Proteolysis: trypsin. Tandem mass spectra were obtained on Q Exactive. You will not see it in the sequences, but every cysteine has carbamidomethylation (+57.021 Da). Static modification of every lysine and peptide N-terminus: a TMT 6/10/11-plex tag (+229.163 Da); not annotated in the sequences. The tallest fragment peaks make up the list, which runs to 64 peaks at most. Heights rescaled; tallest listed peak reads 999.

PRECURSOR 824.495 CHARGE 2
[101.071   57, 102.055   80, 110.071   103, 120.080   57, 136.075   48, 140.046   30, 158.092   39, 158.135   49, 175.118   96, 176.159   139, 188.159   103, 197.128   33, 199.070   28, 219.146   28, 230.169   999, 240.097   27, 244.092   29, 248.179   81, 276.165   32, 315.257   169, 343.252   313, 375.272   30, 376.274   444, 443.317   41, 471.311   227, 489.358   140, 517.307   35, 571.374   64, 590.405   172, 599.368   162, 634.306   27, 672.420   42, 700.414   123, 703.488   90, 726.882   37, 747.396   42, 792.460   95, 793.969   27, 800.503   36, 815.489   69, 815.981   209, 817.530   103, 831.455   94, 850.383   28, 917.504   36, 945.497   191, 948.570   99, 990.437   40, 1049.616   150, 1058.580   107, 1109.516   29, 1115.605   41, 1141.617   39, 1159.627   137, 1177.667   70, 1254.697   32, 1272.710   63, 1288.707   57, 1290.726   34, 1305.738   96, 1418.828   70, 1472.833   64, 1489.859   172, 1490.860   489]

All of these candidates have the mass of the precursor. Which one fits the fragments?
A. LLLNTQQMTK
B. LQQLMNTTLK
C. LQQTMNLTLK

C
Totals of matched b and y ions: 4 for A, 12 for B and 18 for C.

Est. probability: 99%
Ions assigned: 101.071 Imm-Q | 230.169 whole tag | 315.257 a1 | 343.252 b1 | 376.274 y1 | 443.317 a2 | 471.311 b2 | 489.358 y2 | 571.374 a3 | 590.405 y3 | 599.368 b3 | 672.420 a4 | 700.414 b4 | 703.488 y4 | 800.503 y5-NH3 | 815.489 precursor-H2O²⁺ | 815.981 precursor-NH3²⁺ | 817.530 y5 | 831.455 b5 | 917.504 a6 | 945.497 b6 | 948.570 y6 | 1049.616 y7 | 1058.580 b7 | 1141.617 b8-H2O | 1159.627 b8 | 1177.667 y8 | 1254.697 b9-H2O | 1272.710 b9 | 1288.707 y9-NH3 | 1305.738 y9